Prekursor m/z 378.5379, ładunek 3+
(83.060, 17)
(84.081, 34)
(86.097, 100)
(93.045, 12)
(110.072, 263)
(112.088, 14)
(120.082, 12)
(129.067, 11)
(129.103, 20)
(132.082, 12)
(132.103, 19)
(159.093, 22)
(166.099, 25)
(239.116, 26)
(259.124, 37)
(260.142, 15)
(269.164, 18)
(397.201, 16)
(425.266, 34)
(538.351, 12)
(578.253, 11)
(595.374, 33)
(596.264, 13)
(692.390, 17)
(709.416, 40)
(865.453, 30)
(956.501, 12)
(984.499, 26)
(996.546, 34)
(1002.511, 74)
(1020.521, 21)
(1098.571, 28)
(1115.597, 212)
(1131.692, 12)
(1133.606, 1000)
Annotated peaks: y1 = 132.103, y2 = 269.164, y3 = 425.266, y4 = 538.351, y5 = 595.374, y6 = 709.416, y8 = 996.546, b2 = 239.116, b5 = 596.264, b7 = 865.453, b8 = 1002.511, y6-NH3 = 692.390, b5-H2O = 578.253, b8-H2O = 984.499, a3 = 397.201, p = 1133.606, imm L/I = 86.097, imm H = 110.072, imm R-NH3 = 112.088, imm W = 159.093
Proposed sequence: HTWNGIRHL
Conf.: 0.99
Close rivals: none in contention
Chemical formula: C51H76N18O12
Monoisotopic mass: 1132.5890 Da
Error: +2.5 ppm
Cleavages seen: 8 of 8
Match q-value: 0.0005
Protein: Succinate dehydrogenase cytochrome b560 subunit, mitochondrial (SDHC, Q99643)
Taxon: Homo sapiens

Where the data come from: Organism: Homo sapiens. Experimental condition: run type: fraction series; strain: SK-N-MC expressing HLA-A*02:01; material: cells; health: Ewing sarcoma; treatment: untreated; extract: HLA class I peptides (bb7.2 immunoprecipitation); fraction: 8. Digestion enzyme: none used. Measured on Orbitrap Fusion.